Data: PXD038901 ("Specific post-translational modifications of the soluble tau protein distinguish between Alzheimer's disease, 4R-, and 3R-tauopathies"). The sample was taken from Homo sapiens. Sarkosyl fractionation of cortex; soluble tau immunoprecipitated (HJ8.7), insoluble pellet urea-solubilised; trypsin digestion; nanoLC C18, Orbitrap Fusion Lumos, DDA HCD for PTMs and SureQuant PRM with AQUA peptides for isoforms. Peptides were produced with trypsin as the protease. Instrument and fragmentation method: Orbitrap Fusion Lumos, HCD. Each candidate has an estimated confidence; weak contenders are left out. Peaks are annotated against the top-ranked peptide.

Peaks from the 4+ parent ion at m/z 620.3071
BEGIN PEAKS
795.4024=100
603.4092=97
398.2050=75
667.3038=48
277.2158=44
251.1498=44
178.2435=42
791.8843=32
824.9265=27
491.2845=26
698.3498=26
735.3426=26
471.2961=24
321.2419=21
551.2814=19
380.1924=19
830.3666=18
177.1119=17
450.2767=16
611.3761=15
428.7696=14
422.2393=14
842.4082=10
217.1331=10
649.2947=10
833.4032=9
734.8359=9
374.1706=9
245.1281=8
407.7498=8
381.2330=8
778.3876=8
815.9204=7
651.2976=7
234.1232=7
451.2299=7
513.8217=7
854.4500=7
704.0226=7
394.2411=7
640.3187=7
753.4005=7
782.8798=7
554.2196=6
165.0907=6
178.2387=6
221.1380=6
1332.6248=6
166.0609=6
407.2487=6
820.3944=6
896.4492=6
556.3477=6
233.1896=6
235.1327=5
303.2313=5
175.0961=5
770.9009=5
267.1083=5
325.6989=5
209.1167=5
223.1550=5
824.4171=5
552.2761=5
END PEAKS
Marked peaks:
- 217.1331: internal-PF-CO
- 223.1550: a2
- 245.1281: internal-PF
- 251.1498: b2
- 267.1083: internal-HE
- 374.1706: internal-PFE
- 380.1924: b3
- 398.2050: y6 2+
- 422.2393: y3
- 451.2299: b4
- 551.2814: y4
- 552.2761: b5
- 640.3187: internal-PW(+31.99)RPA
- 649.2947: b6-H2O
- 651.2976: b10 2+
- 667.3038: b6
- 698.3498: y5
- 735.3426: b12 2+
- 753.4005: internal-PW(+31.99)RPAL
- 782.8798: b13-H2O 2+
- 791.8843: b13 2+
- 795.4024: y6
- 815.9204: y13-H2O 2+
- 824.9265: y13 2+
- 830.3666: b7
- 833.4032: b14-H2O 2+
- 842.4082: b14 2+
- 896.4492: y7
Possible peptides:
* LHEATDYPW(+31.99)RPALTPFEFQK (0.85)
Calculated monoisotopic mass: 2477.2016 Da; Precursor mass error: -0.9 ppm; Cleavages seen: 13 of 19; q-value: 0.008; Source protein: Laminin subunit gamma-1 (LAMC1, P11047)